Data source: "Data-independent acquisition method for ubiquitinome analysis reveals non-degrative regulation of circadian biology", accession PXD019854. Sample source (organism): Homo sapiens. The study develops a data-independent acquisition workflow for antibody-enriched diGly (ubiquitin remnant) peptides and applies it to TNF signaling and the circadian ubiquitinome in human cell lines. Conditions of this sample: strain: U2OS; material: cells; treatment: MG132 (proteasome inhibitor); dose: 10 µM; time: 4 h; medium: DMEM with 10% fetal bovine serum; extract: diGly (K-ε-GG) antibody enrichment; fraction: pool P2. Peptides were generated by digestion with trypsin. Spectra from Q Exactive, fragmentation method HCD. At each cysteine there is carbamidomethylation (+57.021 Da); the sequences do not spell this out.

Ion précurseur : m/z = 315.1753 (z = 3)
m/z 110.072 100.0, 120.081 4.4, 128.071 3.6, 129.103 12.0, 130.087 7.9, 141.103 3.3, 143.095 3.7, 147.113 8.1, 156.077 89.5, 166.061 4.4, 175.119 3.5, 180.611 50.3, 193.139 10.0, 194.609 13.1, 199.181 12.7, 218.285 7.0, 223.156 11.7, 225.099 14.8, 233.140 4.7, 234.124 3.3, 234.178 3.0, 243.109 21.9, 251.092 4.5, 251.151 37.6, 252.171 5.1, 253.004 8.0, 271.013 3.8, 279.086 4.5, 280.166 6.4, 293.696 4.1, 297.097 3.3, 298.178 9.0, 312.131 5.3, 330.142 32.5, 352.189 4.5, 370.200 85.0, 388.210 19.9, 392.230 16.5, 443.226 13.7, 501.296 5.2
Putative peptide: HLHLISSH
Certainty: 99%
PTMs: none; Elemental formula: C42H66N14O11; Error: +0.6 ppm; Explained intensity: 69%; Bond coverage: 6 of 7; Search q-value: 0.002; Protein: Tubulin-specific chaperone D (TBCD, Q9BTW9); Location: 713-720; Protein's organism: Homo sapiens; Cleavage: one end was not made by the enzyme
Fragment annotation:
immonium H: 110.07
y1: 156.08
b3^2+: 194.61
a2: 223.16
y2-H2O: 225.10
b2-H2O: 233.14
y2: 243.11
b2: 251.15
y3-H2O: 312.13
y3: 330.14
b3-H2O: 370.20
b3: 388.21
y4: 443.23
b4: 501.30